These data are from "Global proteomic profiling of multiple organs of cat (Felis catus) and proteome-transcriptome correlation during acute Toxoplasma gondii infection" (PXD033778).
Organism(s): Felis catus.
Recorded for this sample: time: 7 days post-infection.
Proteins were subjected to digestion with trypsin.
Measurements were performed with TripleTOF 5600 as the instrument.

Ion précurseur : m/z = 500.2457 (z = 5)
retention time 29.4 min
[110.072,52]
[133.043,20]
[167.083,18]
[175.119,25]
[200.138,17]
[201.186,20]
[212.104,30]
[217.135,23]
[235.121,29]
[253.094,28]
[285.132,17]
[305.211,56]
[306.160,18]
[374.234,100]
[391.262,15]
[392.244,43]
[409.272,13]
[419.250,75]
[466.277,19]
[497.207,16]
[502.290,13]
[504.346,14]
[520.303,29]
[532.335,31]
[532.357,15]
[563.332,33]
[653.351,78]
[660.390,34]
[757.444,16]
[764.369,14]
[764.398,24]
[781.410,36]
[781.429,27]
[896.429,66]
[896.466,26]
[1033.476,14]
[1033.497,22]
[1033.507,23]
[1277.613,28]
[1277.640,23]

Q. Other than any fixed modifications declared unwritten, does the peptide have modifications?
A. Yes. Modification entry: an iTRAQ 8-plex tag on the N-terminus and carbamidomethylation on C8.

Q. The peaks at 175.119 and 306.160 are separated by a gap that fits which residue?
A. Measured gap 131.041 versus residue mass 131.040: a match to methionine (M).

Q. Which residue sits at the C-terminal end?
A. It is arginine (R).

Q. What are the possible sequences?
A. [+304.2054]-SQPNLDTC[+57.0215]PFHDQPHLMR - confident

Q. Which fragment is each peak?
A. 110.07 is imm. H; 133.04 is imm. C(cam); 175.12 is y1; 212.10 is int(PN); 235.12 is int(PH); 253.09 is int(HD); 285.13 is int(FH); 305.21 is whole tag; 306.16 is y2; 392.24 is b1; 419.25 is y3; 502.29 is b2-18; 520.30 is b2; 653.35 is y5; 764.40 is y6-17; 781.41 is y6; 896.43 is y7; 1033.50 is y8; 1277.61 is y10

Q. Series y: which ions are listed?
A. y1, y2, y3, y5, y6, y7, y8 and y10.

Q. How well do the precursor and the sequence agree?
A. That is an error of -1.0 ppm, since the calculated m/z is 500.2462.

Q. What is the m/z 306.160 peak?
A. The ion y2 gives the peak at m/z 306.160; it corresponds to the last 2 residues (MR), charge 1+.